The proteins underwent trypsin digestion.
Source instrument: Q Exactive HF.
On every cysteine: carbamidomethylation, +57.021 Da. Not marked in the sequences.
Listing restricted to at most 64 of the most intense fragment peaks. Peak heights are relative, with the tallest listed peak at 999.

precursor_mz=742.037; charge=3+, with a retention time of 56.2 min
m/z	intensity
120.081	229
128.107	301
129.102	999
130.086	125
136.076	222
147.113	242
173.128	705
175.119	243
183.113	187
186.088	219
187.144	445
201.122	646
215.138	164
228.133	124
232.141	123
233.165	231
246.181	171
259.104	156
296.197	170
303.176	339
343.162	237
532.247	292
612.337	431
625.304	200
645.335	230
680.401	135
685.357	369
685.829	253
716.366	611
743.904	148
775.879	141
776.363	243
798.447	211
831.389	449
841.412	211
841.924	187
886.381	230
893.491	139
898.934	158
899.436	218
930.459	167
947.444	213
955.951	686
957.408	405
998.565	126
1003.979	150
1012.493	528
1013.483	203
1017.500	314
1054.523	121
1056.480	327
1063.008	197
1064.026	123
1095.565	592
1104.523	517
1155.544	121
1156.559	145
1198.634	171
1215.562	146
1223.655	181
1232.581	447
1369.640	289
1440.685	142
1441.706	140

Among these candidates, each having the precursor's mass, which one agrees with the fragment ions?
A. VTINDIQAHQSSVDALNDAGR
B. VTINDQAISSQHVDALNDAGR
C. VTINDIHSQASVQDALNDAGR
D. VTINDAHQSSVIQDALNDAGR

Candidate A. The counts of b and y ions that match are 19 for A, 15 for B, 13 for C and 13 for D.

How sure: very strong
Identified fragments:
* 173.128 = a2
* 175.119 = y1
* 183.113 = b2-H2O
* 187.144 = int(TI-CO)
* 201.122 = b2
* 215.138 = int(TI)
* 228.133 = int(IN)
* 232.141 = y2
* 296.197 = b3-H2O
* 303.176 = y3
* 343.162 = int(IND)
* 532.247 = y5
* 645.335 = y6
* 716.366 = y7
* 775.879 = y15-H2O^2+
* 776.363 = y15-NH3^2+
* 831.389 = y8
* 841.412 = y16^2+
* 898.934 = y17^2+
* 899.436 = y17^2+ 13C
* 930.459 = y9
* 947.444 = y18-NH3^2+
* 955.951 = y18^2+
* 1003.979 = y19-NH3^2+
* 1012.493 = y19^2+
* 1017.500 = y10
* 1063.008 = y20^2+
* 1104.523 = y11
* 1215.562 = y12-NH3
* 1232.581 = y12
* 1369.640 = y13
* 1440.685 = y14